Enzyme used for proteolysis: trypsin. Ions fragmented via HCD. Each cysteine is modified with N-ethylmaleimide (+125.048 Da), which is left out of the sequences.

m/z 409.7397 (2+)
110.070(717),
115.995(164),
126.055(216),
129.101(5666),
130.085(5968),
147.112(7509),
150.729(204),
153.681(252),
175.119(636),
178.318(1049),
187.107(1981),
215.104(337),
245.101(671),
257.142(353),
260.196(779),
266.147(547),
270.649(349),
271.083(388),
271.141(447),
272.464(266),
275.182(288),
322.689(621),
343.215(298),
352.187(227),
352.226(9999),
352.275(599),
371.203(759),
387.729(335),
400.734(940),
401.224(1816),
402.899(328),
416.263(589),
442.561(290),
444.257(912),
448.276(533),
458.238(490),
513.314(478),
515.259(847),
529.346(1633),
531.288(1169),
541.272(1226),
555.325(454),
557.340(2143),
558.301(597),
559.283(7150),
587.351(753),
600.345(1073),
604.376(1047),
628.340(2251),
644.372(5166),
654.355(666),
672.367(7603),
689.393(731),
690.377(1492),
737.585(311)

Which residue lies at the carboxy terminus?
K, that is, lysine.

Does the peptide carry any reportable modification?
No, nothing to report.

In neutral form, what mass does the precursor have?
From (m/z − 1.00728) × 2 we get 817.465 Da.

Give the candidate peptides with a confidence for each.
DVRSTLK
Assignment confidence: 0.99

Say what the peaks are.
- 147.112: y(1)+
- 260.196: y(2)+
- 448.276: y(4)+
- 604.376: y(5)+
- 352.226: y(6)++
- 215.104: b(2)+
- 371.203: b(3)+
- 458.238: b(4)+
- 559.283: b(5)+
- 672.367: b(6)+
- 129.101: y(1)-H2O+
- 130.085: y(1)-NH3+
- 587.351: y(5)-NH3+
- 541.272: b(5)-H2O+
- 271.141: b(5)-H2O++
- 654.355: b(6)-H2O+
- 187.107: a(2)+
- 531.288: a(5)+
- 644.372: a(6)+
- 400.734: precursor-H2O++
- 401.224: precursor-NH3++
- 444.257: int(VRST)

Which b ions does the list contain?
b2, b3, b4, b5 and b6.